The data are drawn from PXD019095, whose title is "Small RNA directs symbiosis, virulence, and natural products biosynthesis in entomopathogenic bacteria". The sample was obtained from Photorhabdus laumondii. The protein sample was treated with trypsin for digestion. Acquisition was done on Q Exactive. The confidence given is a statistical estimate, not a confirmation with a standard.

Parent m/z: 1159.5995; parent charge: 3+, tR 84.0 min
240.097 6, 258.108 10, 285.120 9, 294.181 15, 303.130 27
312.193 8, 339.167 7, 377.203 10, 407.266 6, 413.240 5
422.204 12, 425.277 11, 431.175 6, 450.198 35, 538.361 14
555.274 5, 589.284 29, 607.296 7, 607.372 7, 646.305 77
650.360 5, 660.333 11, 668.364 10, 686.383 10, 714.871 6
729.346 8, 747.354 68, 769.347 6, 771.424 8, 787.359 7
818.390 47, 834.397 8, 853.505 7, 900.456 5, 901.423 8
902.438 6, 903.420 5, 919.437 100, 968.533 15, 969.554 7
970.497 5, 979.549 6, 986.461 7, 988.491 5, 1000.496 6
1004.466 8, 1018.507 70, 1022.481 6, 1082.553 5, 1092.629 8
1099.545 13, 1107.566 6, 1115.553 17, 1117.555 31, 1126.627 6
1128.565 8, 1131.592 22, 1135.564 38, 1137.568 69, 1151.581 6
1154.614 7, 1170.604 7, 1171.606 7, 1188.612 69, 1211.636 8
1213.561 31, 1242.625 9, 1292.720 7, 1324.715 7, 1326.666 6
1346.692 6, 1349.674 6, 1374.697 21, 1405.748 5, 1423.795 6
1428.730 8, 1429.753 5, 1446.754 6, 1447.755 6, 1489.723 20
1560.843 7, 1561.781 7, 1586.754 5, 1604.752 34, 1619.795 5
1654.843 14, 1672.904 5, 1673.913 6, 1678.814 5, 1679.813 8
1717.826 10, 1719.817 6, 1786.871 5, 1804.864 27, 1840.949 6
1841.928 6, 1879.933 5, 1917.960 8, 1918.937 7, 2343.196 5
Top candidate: SSQFPLSSSTLPLTLISLDDWGLVTATGPDTEK (confidence 99%)
PTMs: none; Elemental formula: C155H246N36O54; Mass error: +4.5 ppm; Matched intensity: 61%; Source protein: tRNA-modifying protein YgfZ (plu3556, Q7N1C0); Measured neutral mass: 3475.777 Da; Peptide ends: one end was not made by the enzyme
Peak annotations:
285.120	b3-H2O
294.181	TLP-H2O internal
303.130	b3
312.193	TLP internal
377.203	y3
422.204	a4
425.277	TLPL internal
431.175	SLDD internal
450.198	b4
538.361	PLTLI internal
589.284	y5
646.305	y6
660.333	b6
818.390	y8
834.397	b8
901.423	y9-H2O
902.438	y9-H2O M+1
903.420	b9-H2O
919.437	y9
1000.496	y10-H2O
1004.466	b10-H2O
1018.507	y10
1022.481	b10
1107.566	a11
1117.555	b11-H2O
1131.592	y11
1135.564	b11
1170.604	y12-H2O
1171.606	y22++
1188.612	y12
1374.697	y13
1428.730	b14-H2O
1429.753	b14-H2O M+1
1446.754	b14
1447.755	b14 M+1
1489.723	y14
1604.752	y15
1672.904	b16
1673.913	b16 M+1
1717.826	y16
1804.864	y17
1917.960	y18
1918.937	y18 M+1